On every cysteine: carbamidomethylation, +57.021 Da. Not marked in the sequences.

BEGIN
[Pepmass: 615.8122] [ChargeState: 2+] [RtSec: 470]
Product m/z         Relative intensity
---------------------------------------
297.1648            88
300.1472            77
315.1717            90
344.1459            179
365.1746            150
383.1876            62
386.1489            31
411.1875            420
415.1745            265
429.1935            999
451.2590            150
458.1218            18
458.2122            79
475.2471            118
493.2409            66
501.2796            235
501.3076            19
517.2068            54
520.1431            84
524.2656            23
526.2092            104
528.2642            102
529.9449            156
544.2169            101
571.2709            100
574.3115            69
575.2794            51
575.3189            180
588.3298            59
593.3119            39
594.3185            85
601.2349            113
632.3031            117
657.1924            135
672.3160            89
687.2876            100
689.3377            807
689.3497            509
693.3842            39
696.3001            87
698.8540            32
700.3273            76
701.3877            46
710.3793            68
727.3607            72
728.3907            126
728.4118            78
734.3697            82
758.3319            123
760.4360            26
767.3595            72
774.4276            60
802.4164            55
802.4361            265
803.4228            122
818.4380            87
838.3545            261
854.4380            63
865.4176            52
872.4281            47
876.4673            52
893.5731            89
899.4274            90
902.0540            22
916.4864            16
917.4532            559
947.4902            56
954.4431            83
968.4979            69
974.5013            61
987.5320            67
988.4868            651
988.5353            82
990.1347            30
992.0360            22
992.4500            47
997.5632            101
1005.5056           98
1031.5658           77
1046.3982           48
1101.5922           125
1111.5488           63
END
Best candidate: ELADIDVEAQK [99%]
Mods: none
Molecular formula: C52H87N13O21
Monoisotopic mass: 1229.6139 Da
Protein: Acrosomal protein KIAA1210 (Kiaa1210, E9Q0C6)
Location: 364-374
Taxon: Mus musculus
Order taken from the database: E8-K11
Assigned peaks: internal DID (344.1459), b4-18 (411.1875), b4 (429.1935), y4 (475.2471), b5-18 (524.2656), y5 (574.3115), y6-17 (672.3160), y6 (689.3497), y7 (802.4361), y8-18 (899.4274), y8 (917.4532), y9 (988.4868), y10 (1101.5922)

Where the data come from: Taxonomy: Mus musculus. The digesting enzyme was trypsin. The peptides were measured on timsTOF Pro.